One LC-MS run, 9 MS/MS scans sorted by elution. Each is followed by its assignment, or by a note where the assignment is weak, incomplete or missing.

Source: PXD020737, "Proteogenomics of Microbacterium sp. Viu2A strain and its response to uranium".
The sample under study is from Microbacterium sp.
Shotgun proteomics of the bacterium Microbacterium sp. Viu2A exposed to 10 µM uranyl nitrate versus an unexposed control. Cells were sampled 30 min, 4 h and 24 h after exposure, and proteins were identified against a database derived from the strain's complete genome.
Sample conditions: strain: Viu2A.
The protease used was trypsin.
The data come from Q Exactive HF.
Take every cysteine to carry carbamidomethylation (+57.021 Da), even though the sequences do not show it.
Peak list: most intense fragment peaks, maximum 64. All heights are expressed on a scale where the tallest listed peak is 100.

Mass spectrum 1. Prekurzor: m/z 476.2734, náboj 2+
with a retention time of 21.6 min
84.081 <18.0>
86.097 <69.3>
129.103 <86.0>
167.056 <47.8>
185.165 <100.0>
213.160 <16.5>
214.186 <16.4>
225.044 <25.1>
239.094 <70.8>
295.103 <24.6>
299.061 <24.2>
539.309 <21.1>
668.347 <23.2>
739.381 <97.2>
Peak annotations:
539.309	y5
668.347	y6 +E
739.381	y7 +A
213.160	b2 +LV
185.165	a2
86.097	imm. L/I
Best candidate: LVAEGHLGR
Certainty: 0.85
Alternatives: none in contention
Modifications: none; Theoretical neutral mass: 950.5298 Da; Error: +2.6 ppm

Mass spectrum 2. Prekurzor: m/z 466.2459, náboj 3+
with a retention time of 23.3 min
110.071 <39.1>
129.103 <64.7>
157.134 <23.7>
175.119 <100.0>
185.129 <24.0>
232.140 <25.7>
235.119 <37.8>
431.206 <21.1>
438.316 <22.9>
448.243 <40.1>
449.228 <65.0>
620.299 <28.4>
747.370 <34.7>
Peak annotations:
175.119	y1 +R
232.140	y2 +G
747.370	b8
Best candidate: DGFLAVGSIAYAGR
Certainty: 0.50
Alternatives: none in contention

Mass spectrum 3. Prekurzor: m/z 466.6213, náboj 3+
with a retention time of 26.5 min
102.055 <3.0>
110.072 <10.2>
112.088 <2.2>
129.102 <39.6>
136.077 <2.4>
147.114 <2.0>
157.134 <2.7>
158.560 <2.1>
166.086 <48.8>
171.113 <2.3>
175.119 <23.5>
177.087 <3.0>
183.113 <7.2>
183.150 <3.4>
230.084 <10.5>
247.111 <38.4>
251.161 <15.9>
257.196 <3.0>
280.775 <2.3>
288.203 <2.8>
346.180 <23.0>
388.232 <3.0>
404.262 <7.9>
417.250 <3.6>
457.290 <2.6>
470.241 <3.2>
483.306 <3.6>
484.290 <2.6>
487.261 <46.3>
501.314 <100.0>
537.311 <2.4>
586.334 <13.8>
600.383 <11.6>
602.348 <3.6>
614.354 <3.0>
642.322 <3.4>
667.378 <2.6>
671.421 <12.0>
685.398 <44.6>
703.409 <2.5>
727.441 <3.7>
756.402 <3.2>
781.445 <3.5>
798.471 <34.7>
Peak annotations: nothing assigned
Best candidate: unassigned

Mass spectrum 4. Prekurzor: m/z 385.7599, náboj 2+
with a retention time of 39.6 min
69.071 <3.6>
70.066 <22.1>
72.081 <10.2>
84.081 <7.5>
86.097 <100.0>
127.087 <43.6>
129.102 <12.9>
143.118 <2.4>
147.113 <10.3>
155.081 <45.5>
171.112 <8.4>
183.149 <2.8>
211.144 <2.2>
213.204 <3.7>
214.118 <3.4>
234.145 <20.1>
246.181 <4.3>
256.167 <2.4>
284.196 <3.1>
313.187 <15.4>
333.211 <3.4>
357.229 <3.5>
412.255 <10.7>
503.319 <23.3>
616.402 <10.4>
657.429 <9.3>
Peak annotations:
147.113	y1 +K
246.181	y2 +V
657.429	y7
284.196	b3 +LAV
412.255	b5 +AG
129.102	y1-H2O
72.081	imm. V
84.081	imm. K-NH3
86.097	imm. L/I
Best candidate: LAVAGIVK
Certainty: 0.80
Alternatives: IGGVVVVK, probability 0.10

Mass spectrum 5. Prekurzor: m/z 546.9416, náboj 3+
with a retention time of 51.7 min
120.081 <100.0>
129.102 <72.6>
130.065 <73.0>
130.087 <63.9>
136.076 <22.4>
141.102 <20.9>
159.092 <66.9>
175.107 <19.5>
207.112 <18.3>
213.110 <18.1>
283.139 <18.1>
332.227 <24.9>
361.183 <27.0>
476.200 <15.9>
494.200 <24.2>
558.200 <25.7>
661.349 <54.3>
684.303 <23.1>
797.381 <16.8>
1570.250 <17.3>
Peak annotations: nothing assigned
Best candidate: unassigned

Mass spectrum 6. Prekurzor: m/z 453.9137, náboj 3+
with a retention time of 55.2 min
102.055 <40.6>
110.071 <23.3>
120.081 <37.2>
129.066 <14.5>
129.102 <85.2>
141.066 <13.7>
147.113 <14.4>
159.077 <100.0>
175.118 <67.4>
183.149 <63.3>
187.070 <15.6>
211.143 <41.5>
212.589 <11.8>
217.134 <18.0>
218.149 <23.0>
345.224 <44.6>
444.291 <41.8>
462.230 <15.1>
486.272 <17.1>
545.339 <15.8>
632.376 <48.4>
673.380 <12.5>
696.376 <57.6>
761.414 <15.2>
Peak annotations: nothing assigned
Best candidate: unassigned
Seems to contain ions of: M(+15.99)KPIIESTVGIR (3+), giving y1 175.118, y3 345.224, y4 444.291, b4 486.272, y5 545.339, y6 632.376, y7 761.414

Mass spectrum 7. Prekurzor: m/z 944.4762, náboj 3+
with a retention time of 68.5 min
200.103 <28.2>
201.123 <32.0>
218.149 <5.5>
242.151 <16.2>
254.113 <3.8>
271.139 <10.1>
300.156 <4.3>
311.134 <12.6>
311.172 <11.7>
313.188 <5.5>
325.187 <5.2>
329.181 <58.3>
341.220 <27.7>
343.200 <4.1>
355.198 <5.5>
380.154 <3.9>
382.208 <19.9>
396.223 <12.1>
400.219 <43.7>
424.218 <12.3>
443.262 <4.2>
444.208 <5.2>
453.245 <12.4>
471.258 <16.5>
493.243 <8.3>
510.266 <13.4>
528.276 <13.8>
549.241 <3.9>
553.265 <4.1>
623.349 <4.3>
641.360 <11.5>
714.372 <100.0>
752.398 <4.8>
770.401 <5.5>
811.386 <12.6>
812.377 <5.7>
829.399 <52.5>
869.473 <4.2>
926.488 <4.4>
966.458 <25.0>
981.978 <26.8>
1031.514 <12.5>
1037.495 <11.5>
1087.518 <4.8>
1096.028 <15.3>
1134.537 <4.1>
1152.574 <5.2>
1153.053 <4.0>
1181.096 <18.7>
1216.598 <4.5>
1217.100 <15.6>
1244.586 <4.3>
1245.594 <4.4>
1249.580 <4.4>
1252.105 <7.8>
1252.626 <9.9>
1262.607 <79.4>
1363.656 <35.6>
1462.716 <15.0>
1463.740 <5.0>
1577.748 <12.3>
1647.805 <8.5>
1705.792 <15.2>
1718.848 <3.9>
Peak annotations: nothing assigned
Best candidate: not identified

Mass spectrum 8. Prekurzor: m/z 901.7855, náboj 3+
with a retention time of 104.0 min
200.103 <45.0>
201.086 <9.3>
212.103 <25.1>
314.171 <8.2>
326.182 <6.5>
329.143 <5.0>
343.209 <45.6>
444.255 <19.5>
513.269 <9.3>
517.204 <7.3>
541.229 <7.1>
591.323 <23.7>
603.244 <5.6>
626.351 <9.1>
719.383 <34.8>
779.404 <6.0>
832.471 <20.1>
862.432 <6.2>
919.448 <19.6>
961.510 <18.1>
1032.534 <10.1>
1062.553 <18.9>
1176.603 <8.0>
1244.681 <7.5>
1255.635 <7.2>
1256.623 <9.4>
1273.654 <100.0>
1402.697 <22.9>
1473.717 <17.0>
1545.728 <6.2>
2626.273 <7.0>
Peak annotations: nothing assigned
Best candidate: none found

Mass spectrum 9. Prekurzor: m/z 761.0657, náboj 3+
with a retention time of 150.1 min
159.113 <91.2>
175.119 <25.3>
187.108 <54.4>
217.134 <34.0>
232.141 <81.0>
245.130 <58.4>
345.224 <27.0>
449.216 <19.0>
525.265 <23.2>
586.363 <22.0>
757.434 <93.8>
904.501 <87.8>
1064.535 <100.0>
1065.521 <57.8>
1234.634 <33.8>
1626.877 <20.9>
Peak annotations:
175.119	y1 +R
232.141	y2 +G
345.224	y3 +L
586.363	y5 +QL
757.434	y7 +GN
904.501	y8 +F
1064.535	y9 +C
1234.634	y11 +GI
187.108	b2 +SV
525.265	b6-H2O
159.113	a2
217.134	PF-CO internal
245.130	PF internal
449.216	PFFG internal
Best candidate: SVLDAGLPFFGICFGNQLLGR
Certainty: 0.90
Alternatives: none in contention
Modifications: only the fixed ones; Theoretical neutral mass: 2280.1725 Da; Error: +1.2 ppm; Protein match: Carbamoyl phosphate synthase small chain (carA, A0A4Y4B5E5)